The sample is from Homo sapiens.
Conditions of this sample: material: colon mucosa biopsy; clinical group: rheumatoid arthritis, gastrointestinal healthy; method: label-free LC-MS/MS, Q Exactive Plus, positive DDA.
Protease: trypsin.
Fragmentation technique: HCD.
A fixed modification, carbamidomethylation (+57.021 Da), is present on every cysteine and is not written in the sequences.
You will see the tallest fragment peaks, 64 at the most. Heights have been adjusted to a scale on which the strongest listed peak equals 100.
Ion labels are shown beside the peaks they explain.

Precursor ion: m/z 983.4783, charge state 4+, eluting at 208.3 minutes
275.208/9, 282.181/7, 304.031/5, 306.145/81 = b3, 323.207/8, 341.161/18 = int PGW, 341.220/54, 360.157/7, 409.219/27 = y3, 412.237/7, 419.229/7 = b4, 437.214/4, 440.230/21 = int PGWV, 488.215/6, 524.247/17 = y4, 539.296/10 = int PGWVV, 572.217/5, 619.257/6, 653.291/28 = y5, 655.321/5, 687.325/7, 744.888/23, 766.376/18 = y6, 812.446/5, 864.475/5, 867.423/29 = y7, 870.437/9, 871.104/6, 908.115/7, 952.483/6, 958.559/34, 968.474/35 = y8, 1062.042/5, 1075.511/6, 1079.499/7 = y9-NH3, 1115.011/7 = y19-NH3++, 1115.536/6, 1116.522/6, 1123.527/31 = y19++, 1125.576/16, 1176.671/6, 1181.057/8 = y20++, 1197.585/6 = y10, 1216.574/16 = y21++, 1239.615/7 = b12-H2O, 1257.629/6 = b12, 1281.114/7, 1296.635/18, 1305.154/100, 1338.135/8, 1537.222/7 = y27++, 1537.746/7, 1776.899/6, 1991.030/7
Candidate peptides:
* AAYIPGWVVNGEIEAN(+0.98)PPRPEIDEDTQTTLEDFSR 85%
Molecular formula: C173H260N44O61
Monoisotopic mass: 3929.8596 Da
Precursor mass error: +6.2 ppm
Source protein: Calcium-activated chloride channel regulator 4 (CLCA4, Q14CN2)
Position in protein: 698-732
Organism: Homo sapiens